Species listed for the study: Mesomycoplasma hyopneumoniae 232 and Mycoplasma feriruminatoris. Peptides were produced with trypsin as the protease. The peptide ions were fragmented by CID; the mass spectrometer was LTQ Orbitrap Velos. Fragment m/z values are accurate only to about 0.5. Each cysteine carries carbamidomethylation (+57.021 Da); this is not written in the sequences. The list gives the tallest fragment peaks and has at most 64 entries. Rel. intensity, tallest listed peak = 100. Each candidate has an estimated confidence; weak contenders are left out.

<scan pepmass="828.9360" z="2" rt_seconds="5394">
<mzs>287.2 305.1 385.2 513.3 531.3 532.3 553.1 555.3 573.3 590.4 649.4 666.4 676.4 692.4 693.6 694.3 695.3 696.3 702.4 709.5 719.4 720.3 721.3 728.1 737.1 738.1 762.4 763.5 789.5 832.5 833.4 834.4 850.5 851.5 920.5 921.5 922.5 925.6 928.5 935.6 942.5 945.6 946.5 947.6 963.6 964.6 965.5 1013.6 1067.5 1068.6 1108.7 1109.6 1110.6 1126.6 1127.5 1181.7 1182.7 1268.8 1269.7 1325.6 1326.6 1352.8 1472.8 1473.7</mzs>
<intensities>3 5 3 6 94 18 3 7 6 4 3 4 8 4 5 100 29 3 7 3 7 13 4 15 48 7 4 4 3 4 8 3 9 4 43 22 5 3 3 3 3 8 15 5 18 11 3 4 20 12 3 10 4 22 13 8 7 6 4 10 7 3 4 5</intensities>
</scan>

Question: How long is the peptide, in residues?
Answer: Its length is 15 residues.

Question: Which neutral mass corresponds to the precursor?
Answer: In daltons, 1655.857, from (m/z − 1.00728) × 2.

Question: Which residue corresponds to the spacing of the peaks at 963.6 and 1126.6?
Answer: Difference 163.0, in line with tyrosine (Y) (residue mass 163.1).

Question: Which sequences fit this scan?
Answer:
- IAFGSNFIIYPESAK (0.99)

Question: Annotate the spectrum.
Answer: y3 (305.1) | y5 (531.3) | y6 (694.3) | y8 (920.5) | y9 (1067.5) | y10 (1181.7) | y11 (1268.8) | y12 (1325.6) | y13 (1472.8) | y13^2+ (737.1) | b6 (590.4) | b8 (850.5) | b9 (963.6) | b10 (1126.6) | b12 (1352.8) | y3-18 (287.2) | y5-18 (513.3) | y7-18 (789.5) | y13-18^2+ (728.1) | b6-17 (573.3) | b7-18 (719.4) | b7-17 (720.3) | b8-18 (832.5) | b8-17 (833.4) | b9-18 (945.6) | b9-17 (946.5) | b10-18 (1108.7) | b10-17 (1109.6) | a9 (935.6) | y5 13C (532.3) | y6 13C (695.3) | b7-17 13C (721.3) | b8-17 13C (834.4) | b8 13C (851.5) | y8 13C (921.5) | b9-17 13C (947.6) | b9 13C (964.6) | y9 13C (1068.6) | b10-17 13C (1110.6) | b10 13C (1127.5) | y10 13C (1182.7) | y11 13C (1269.7) | y12 13C (1326.6)